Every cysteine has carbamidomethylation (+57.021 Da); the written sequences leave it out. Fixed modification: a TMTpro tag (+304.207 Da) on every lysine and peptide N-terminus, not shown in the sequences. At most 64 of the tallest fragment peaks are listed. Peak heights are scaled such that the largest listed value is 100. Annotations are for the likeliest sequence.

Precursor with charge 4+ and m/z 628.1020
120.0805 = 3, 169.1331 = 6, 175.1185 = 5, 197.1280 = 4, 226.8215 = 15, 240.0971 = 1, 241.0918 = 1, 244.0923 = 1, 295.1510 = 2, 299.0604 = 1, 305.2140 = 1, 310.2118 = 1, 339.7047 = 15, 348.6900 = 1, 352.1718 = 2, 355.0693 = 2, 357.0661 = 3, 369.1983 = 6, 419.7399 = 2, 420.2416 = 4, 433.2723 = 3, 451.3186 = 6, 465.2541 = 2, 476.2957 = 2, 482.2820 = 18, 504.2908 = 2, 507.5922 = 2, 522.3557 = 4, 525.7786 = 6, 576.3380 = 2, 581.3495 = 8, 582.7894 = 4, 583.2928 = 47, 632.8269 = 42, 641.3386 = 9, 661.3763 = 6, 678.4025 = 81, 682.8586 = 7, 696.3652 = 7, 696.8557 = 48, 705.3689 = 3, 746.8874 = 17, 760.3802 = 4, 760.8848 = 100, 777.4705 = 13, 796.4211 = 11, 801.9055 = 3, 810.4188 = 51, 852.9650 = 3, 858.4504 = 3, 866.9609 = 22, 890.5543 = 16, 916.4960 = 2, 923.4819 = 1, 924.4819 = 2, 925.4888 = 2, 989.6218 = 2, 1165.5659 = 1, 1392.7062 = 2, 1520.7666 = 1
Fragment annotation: y1 +R 175.12 | y3 +GH 369.20 | y4 +L 482.28 | y5 +V 581.35 | y6 +P 678.40 | y6²⁺ 339.70 | y7 +V 777.47 | y8 +L 890.55 | y9 +V 989.62 | b1 +D 420.24 | b4²⁺ +YVR 419.74 | b6²⁺ +PD 525.78 | b7²⁺ +D 583.29 | b8²⁺ +V 632.83 | b9 +Q 1392.71 | b9²⁺ 696.86 | b10 +Q 1520.77 | b10²⁺ 760.88 | b11²⁺ +V 810.42 | b12²⁺ +L 866.96 | b13²⁺ +V 916.50 | y2-NH3 295.15 | y3-NH3 352.17 | y4-NH3 465.25 | y6-NH3 661.38 | b11-NH3²⁺ 801.91 | b12-NH3²⁺ 858.45 | internal VP-CO 169.13 | internal VP 197.13 | internal LVP 310.21 | internal PVLGH 504.29 | cleaved tag 305.21
Likeliest peptide: DYVRPDDVQQVLVPVLGHR
Confidence: 99%
Competing matches: none found
Modified residues: only the fixed ones | Elemental formula: C106[13C]7H182N30[15N]2O32 | Calculated mass: 2508.3773 Da | Share of listed intensity explained: 81% | Bonds covered: 14 of 18 | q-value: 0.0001 | Protein's organism: Bdellovibrio bacteriovorus | Residues whose order the peaks leave open: Y2-R4, P5-D6, G17-H18

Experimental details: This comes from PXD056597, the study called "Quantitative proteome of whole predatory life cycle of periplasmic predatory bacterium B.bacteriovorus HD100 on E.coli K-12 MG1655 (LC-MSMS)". The sample is from Bdellovibrio bacteriovorus HD100. Sample details: strain: HD100 and K-12 MG1655; material: cell pellet; genotype: wild type; medium: Ca/HEPES buffer. Digestion: trypsin. What were the spectra measured on? Orbitrap Fusion Lumos.